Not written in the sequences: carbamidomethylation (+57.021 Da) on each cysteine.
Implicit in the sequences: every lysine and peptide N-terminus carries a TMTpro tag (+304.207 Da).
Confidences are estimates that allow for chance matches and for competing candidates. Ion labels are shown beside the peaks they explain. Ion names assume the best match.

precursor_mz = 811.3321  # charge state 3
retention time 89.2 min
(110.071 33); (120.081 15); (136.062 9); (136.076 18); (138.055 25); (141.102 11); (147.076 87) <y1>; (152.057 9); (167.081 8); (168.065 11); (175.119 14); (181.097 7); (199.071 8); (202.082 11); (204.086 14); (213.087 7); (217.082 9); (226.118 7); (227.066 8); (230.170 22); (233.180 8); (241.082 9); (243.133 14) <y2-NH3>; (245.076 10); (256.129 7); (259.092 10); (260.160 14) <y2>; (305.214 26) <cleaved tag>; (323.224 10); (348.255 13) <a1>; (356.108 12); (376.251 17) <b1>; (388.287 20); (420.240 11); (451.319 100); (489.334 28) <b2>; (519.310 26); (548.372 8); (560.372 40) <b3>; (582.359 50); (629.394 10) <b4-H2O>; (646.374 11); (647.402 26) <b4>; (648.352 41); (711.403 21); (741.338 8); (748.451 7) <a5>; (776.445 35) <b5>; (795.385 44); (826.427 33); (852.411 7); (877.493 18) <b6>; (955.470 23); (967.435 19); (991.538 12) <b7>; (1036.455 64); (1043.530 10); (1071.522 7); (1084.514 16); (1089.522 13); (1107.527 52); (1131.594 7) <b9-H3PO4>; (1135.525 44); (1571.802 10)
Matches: {"ALASETNGT[+79.9663]DS[+79.9663]N[+0.9840]GSNSSNIQ": 0.50, "ALASETNGT[+79.9663]DS[+79.9663]NGSN[+0.9840]SSNIQ": 0.10, "ALASETNGT[+79.9663]DS[+79.9663]NGSNSSN[+0.9840]IQ": 0.10}

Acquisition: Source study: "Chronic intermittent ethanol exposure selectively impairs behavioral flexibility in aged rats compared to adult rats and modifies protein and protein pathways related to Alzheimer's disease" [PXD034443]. Sample organism: Rattus norvegicus. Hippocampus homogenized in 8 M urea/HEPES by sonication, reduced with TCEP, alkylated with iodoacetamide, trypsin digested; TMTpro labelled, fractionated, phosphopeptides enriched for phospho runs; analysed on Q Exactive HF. Experimental condition: material: hippocampus; time: aged (70 weeks old at start); extract: phosphopeptide enrichment; tmt mix: ethanol gavage and water gavage rats; fraction: 11. Digestion protease: trypsin. Acquisition was done on Q Exactive HF.